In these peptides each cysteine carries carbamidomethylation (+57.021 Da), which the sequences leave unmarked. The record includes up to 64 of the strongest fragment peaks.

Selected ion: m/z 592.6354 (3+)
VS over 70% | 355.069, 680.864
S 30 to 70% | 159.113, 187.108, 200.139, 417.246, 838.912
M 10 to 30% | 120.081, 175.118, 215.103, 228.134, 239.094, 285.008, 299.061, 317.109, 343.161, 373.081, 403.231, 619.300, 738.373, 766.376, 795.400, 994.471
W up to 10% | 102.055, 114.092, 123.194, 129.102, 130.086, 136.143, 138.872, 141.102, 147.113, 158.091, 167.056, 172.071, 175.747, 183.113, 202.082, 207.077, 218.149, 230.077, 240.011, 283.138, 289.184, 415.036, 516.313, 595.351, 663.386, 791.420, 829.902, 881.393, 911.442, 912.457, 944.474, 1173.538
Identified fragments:
175.118	y1
417.246	y3
619.300	y5
766.376	y6
881.393	y7
994.471	y8
680.864	y11^2
738.373	y12^2
795.400	y13^2
838.912	y14^2
187.108	b2
158.091	y1-17
829.902	y14-18^2
283.138	b3-18
159.113	a2
202.082	internal-SN
230.077	internal-ND
317.109	internal-SND
595.351	internal-PIRID
102.055	imm(E)
120.081	imm(F)
Best match: VSNDPIRIDFSDLER
Estimated probability: 99%
Formula: C76H122N22O27
Theoretical neutral mass: 1774.8850 Da
Precursor mass error: -0.3 ppm
Backbone bonds with an ion: 10 of 14
Measured neutral mass: 1774.884 Da
Residues whose order the peaks leave open: P5-R7, S11-D12, L13-E14

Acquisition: The study's record names Physcomitrium patens and Arabidopsis thaliana. Proteins were subjected to digestion with trypsin. The data come from Q Exactive.